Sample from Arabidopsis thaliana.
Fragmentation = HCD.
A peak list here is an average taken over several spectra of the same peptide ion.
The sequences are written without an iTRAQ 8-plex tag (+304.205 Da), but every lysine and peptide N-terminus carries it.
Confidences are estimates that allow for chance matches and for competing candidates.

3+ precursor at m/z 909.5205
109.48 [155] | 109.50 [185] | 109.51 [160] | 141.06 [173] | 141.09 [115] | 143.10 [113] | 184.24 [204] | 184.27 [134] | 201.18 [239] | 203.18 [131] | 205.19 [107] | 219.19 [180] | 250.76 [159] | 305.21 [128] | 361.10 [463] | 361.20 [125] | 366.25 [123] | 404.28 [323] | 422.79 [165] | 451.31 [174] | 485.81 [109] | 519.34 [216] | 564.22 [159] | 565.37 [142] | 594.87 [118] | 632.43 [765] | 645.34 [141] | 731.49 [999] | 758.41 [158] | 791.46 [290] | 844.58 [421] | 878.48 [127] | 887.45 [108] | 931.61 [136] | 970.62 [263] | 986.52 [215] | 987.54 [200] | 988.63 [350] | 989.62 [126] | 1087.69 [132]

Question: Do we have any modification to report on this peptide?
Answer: Negative.

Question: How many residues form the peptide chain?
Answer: It contains 20 residues.

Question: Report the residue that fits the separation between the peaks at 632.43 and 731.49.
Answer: Between the peaks lies a gap of 99.06, matching valine (V), for which the residue mass is 99.07.

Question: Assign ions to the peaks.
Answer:
451.31  y1
565.37  y2
791.46  y4
878.48  y5
519.34  b2
632.43  b3
731.49  b4
844.58  b5
931.61  b6
988.63  b7
1087.69  b8
970.62  b7-H2O
305.21  whole tag
989.62  b7 13C

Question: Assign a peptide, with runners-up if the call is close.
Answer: TLLVLSGVTSISMLESPENK - firm, 99%

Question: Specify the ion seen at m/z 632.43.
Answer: The m/z 632.43 peak is b3, meaning the first 3 residues (TLL), charge 1+.